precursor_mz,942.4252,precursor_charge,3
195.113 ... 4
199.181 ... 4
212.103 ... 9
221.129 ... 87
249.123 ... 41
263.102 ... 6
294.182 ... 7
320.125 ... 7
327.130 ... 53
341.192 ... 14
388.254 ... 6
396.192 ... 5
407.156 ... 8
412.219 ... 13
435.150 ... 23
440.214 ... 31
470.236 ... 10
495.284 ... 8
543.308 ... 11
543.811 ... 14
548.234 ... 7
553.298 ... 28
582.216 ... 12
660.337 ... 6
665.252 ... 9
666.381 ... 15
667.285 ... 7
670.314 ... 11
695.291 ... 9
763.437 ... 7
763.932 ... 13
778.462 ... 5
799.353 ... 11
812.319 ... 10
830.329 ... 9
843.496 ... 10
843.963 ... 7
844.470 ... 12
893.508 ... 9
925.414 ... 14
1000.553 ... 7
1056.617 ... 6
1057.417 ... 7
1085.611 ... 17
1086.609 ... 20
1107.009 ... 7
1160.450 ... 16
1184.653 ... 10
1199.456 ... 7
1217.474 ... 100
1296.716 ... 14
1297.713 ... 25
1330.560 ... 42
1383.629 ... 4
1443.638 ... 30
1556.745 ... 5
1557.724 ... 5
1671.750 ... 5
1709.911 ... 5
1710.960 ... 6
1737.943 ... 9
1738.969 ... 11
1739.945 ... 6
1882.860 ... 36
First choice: TFFGDDFIPNDILIGCEEEAEEHGK (99%)
Molecular formula: C125H181N29O44S | Backbone bonds with an ion: 13 of 24 | Protein match: DNA mismatch repair protein Msh6 (Msh6, P54276) | Location: 1100-1124 | Neutral mass: 2824.254 Da | Order not fixed by the main ion series: T1-F2, G4-F7, P9-N10, D11-I12, C16-E18, A20-E21, H23-K25
Peak identities: {"y3": 341.192, "y4": 470.236, "y6": 670.314, "y7": 799.353, "y10": 1160.450, "y11": 1217.474, "y12": 1330.560, "y13": 1443.638, "y15": 1671.750, "y17": 1882.860, "b2": 249.123, "b3": 396.192, "b7": 830.329, "y11-18": 1199.456, "b6-18": 665.252, "b7-18": 812.319, "b8-18": 925.414, "a2": 221.129, "int. PN": 212.103, "int. DF": 263.102, "int. FGD": 320.125, "int. PND": 327.130, "int. FGDD": 435.150, "int. IPND": 440.214, "int. PNDIL": 553.298, "int. PNDILI": 666.381}

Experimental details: The sample originates from Mus musculus. Sample conditions: material: nuclear extract; extract: GFP-trap immunoprecipitate. For digestion, trypsin was used. The fragmentation method was HCD, and the measurements were made on Q Exactive HF-X.